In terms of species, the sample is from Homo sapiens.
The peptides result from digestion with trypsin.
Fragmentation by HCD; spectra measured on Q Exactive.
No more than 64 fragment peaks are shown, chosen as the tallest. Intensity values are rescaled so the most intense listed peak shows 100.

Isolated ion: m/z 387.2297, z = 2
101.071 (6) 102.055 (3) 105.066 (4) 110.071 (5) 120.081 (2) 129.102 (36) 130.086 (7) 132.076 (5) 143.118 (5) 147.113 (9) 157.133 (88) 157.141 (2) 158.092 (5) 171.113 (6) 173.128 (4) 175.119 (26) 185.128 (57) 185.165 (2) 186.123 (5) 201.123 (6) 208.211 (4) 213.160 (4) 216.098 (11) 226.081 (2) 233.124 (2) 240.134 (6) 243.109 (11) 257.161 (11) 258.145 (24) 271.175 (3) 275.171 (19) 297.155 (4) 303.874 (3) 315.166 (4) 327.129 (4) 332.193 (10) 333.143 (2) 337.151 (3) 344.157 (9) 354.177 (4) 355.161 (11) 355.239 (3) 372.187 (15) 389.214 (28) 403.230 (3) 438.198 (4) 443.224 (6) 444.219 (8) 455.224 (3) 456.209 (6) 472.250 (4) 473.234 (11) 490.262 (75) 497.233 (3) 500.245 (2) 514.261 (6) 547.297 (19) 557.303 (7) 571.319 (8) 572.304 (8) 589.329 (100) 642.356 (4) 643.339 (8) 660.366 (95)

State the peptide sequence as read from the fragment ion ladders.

The uncharged mass of the precursor at m/z 387.2297 (2+) is 772.445 Da.

The y series goes from the C-terminus, and its starting value is water plus a proton (19.018):
y1 147.113: +128.095 = K
y2 275.171: +128.058 = Q
y3 389.214: +114.043 = N
y4 490.262: +101.048 = T
y5 589.329: +99.067 = V
y6 660.366: +71.037 = A
Mass difference, last y ion to MH+: 113.09 = L/I

Match = LAVTNQK, mass (calc.) = 772.444 Da. Note that the steps do not separate L from I.

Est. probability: 99%
Fragment assignments: 101.071: immonium Q, 129.102: y1-18, 130.086: y1-17, 143.118: internal AV-28, 147.113: y1, 157.133: a2, 171.113: internal AV, 173.128: internal VT-28, 185.128: b2, 201.123: internal VT, 216.098: internal TN, 243.109: internal NQ, 257.161: y2-18, 258.145: y2-17, 275.171: y2, 297.155: internal VTN-18, 315.166: internal VTN, 344.157: internal TNQ, 372.187: y3-17, 389.214: y3, 443.224: internal VTNQ, 472.250: y4-18, 473.234: y4-17, 490.262: y4, 571.319: y5-18, 572.304: y5-17, 589.329: y5, 642.356: y6-18, 643.339: y6-17, 660.366: y6